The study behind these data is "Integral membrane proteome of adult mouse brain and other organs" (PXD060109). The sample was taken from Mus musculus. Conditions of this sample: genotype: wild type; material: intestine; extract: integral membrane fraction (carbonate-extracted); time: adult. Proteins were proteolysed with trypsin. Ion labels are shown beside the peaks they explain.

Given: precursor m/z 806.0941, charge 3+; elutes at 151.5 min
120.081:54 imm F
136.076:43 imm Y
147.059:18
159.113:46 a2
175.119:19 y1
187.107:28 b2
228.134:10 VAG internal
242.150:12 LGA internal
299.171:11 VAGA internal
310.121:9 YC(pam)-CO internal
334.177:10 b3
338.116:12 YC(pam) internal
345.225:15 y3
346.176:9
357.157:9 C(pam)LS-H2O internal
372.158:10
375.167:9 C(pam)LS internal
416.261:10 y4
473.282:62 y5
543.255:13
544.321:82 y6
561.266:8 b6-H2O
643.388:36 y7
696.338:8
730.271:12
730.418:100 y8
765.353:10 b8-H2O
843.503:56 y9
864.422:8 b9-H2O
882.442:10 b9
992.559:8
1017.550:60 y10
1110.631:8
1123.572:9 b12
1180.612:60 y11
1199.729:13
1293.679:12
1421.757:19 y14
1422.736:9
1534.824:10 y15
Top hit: SVFSSAFGVLGAIYC(pam)LSVAGAGLR
Confidence: 0.90
Modified residues: propionamide on C15
Bond coverage: 15 of 23
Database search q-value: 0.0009
From protein: Transmembrane 4 superfamily member 5 (Tm4sf5, Q91XF2)
Protein's organism: Mus musculus